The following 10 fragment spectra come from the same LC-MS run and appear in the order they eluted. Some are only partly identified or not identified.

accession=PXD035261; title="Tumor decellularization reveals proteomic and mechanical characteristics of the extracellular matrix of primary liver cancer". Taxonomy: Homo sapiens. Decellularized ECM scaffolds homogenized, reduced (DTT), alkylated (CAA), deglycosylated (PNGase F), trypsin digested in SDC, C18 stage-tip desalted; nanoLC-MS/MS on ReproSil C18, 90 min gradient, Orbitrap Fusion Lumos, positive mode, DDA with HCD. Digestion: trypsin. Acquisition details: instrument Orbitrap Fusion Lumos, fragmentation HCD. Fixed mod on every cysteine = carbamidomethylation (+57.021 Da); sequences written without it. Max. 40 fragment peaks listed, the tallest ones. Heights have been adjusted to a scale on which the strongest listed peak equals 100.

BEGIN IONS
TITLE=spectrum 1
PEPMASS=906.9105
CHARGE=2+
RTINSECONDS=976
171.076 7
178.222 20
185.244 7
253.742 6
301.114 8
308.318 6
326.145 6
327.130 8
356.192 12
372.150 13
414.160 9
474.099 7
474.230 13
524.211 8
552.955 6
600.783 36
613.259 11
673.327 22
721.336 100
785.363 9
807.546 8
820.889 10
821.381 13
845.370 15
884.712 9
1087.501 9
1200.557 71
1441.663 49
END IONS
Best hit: GDAGAP(+15.99)GAP(+15.99)GGKGDAGAP(+15.99)GER 0.40
Identified fragments:
171.08 internal P(+15.99)G
301.11 b4
356.19 internal P(+15.99)GGK
372.15 b5
474.23 y4
524.21 b7-H2O
600.78 y13^2
613.26 b8
673.33 y7
721.34 y16^2
785.36 y18^2
820.89 y19^2
845.37 y9
1087.50 y12
1200.56 y13
1441.66 y16

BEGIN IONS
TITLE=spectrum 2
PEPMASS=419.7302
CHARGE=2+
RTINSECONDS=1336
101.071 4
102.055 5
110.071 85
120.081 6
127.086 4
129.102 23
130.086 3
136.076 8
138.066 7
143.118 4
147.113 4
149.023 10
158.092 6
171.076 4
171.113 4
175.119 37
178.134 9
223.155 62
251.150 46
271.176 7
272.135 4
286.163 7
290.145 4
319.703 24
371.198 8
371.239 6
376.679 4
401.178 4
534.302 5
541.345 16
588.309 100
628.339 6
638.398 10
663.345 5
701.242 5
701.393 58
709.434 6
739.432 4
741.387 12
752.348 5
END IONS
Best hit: HLGLQN(+0.98)R 0.90
Elemental formula: C35H59N13O11
Theoretical neutral mass: 837.4457 Da
Protein: Mesoderm-specific transcript homolog protein (MEST, Q5EB52)
Identified fragments:
101.07 imm Q
110.07 imm H
143.12 internal LG-CO
158.09 y1-NH3
171.11 internal LG
175.12 y1
223.16 a2
251.15 b2
272.14 y2-H2O
290.15 y2
401.18 y3-NH3
588.31 y5
701.39 y6

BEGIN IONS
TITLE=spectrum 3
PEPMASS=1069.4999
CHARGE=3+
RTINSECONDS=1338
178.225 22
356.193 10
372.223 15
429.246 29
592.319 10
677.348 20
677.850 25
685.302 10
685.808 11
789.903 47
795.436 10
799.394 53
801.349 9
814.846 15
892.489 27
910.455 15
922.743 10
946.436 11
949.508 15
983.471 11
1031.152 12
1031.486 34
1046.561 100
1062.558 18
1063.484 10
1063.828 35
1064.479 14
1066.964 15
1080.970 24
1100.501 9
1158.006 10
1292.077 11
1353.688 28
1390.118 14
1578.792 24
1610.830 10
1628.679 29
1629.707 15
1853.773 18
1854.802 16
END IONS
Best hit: DGSP(+15.99)GGKGDRGENGSP(+15.99)GAPGAP(+15.99)GHPGPP(+15.99)GPVGPAGK 0.30
Identified fragments:
356.19 internal P(+15.99)GGK
372.22 y4
429.25 y5
592.32 y13^2
677.35 y15^2
677.85 y15^2 isotope
789.90 y18^2
795.44 y9
814.85 b18^2
892.49 y10
910.46 y21^2
949.51 y11
1031.15 y35^3
1031.49 y35^3 isotope
1046.56 y12
1063.48 parent-H2O^3
1063.83 parent-NH3^3
1080.97 b24^2
1158.01 b26^2
1353.69 y15
1578.79 y18
1628.68 b18
1853.77 b21

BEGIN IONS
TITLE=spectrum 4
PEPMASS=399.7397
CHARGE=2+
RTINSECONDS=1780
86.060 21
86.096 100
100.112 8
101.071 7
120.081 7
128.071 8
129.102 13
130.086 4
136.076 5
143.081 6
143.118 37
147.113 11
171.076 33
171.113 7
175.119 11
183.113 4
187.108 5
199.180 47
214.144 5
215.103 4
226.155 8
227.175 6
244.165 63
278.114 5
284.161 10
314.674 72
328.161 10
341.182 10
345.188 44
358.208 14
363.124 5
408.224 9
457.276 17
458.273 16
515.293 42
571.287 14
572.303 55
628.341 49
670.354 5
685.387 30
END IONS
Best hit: LLDVNPK 0.99
Elemental formula: C36H63N9O11
Theoretical neutral mass: 797.4647 Da
Protein: Protein-glutamine gamma-glutamyltransferase 2 (TGM2, P21980)
Identified fragments:
86.10 imm L/I
129.10 y1-H2O
130.09 y1-NH3
147.11 y1
187.11 internal DV-CO
199.18 a2
215.10 internal DV
226.16 y2-H2O
227.18 b2
244.17 y2
341.18 y3-NH3
358.21 y3
457.28 y4
572.30 y5
685.39 y6

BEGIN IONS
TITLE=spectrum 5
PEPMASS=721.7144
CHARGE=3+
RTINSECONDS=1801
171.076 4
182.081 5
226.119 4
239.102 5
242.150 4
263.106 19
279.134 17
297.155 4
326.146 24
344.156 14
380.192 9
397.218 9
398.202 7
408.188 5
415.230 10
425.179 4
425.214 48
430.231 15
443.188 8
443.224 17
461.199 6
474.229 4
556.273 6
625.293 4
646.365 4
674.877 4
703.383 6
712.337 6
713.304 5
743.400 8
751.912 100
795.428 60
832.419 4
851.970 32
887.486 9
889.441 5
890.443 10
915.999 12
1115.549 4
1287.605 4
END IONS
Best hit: TGSSGALSPGGPQAQIAPRPASR 0.90
Elemental formula: C90H151N31O31
Theoretical neutral mass: 2162.1192 Da
Protein: EMILIN-1 (EMILIN1, Q9Y6C2)
Identified fragments:
226.12 internal PQ
242.15 internal QI
297.16 internal PQA
425.21 internal PQAQ
443.19 b6-H2O
461.20 b6
556.27 b7-H2O
646.37 y12^2
674.88 y13^2
703.38 y14^2
743.40 y15-NH3^2
751.91 y15^2
795.43 y16^2
851.97 y17^2
887.49 y18^2
916.00 y19^2

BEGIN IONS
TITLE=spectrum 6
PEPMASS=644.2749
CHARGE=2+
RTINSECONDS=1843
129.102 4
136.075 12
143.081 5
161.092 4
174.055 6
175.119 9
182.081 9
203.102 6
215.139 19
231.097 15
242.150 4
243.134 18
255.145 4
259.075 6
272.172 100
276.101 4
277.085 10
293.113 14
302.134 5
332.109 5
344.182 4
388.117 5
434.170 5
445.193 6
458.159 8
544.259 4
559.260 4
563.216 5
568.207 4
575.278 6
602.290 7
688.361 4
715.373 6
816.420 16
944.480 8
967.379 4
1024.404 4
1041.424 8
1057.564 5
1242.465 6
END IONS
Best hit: LESDVSAQM(+15.99)EY 0.99
Elemental formula: C53H82N12O23S
Theoretical neutral mass: 1286.5336 Da
Protein: Fibrinogen beta chain (FGB, P02675)
Identified fragments:
136.08 imm Y
182.08 y1
215.14 a2
243.13 b2
293.11 y2-H2O
302.13 internal SDV
332.11 internal ESD
434.17 internal SAQM(+15.99)
445.19 b4
458.16 y3
544.26 b5
568.21 y4-H2O

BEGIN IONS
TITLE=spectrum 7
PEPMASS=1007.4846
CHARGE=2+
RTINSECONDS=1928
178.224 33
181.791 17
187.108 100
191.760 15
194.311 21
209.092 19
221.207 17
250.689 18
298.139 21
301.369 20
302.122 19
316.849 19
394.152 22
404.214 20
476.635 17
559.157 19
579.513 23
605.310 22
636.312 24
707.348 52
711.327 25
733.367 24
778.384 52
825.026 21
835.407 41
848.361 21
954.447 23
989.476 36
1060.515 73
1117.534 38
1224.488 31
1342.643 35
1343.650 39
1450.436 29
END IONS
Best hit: AQLQHEAGPGAGPGADLGAEPA 0.90
Elemental formula: C85H132N26O31
Theoretical neutral mass: 2012.9552 Da
Protein: Angiopoietin-related protein 6 (ANGPTL6, Q8NI99)
Identified fragments:
187.11 y2
298.14 y3-H2O
636.31 b14^2
707.35 b6
778.38 b7
835.41 b8
954.45 y11
989.48 b10
1060.52 b11
1117.53 b12
1342.64 b15
1343.65 b15 isotope

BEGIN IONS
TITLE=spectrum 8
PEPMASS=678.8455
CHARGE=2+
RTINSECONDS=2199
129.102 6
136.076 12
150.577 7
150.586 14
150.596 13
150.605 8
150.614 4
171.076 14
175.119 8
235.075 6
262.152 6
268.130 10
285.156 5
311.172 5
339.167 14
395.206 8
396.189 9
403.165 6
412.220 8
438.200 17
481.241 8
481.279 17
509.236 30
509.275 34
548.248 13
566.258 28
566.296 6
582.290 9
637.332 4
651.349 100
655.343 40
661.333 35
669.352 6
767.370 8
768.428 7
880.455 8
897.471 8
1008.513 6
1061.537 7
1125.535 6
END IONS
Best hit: VSCLEIP(+15.99)GPSGPK 0.35
Identified fragments:
129.10 y1-H2O
637.33 y7-H2O
655.34 y7
768.43 y8
880.46 y9-NH3
897.47 y9

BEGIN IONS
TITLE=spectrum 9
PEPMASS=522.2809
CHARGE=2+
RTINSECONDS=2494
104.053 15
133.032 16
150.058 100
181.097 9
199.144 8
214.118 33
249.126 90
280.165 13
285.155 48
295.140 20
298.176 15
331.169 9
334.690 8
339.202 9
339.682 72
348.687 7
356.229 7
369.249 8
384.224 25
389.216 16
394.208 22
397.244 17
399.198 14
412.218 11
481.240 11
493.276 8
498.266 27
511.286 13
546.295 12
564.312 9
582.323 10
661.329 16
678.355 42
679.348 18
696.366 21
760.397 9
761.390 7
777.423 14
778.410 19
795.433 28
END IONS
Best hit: VNAVNPTVVM 0.99
Elemental formula: C45H78N12O14S
Theoretical neutral mass: 1042.5481 Da
Protein: L-xylulose reductase (DCXR, Q7Z4W1)
Identified fragments:
104.05 imm M
150.06 y1
199.14 internal VV
214.12 b2
249.13 y2
280.17 internal PTV-H2O
285.16 b3
298.18 internal PTV
356.23 a4
384.22 b4
397.24 internal PTVV
399.20 internal NAVN
412.22 internal VNPT
481.24 b5-NH3
498.27 b5
546.30 y5
678.36 b7-H2O
696.37 b7
777.42 b8-H2O
778.41 b8-NH3
795.43 b8

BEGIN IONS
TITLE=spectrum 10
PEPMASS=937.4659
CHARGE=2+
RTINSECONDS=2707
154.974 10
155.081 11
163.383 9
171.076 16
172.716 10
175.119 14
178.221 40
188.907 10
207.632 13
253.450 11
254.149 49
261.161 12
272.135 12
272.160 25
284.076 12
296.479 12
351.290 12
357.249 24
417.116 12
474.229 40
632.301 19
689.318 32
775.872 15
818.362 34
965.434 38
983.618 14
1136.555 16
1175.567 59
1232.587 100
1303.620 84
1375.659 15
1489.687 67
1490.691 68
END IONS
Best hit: ITGLDAAGPLFEGSAPSN(+0.98)R 0.95
Elemental formula: C81H128N22O29
Theoretical neutral mass: 1872.9218 Da
Protein: Hepatic triacylglycerol lipase (LIPC, P11150)
Identified fragments:
155.08 internal GP
175.12 y1
254.15 b3-H2O
261.16 internal LF
272.14 y2-H2O
272.16 b3
474.23 y4
632.30 y6
689.32 y7
818.36 y8
965.43 y9
1175.57 y11
1232.59 y12
1303.62 y13
1489.69 y15
1490.69 y15 isotope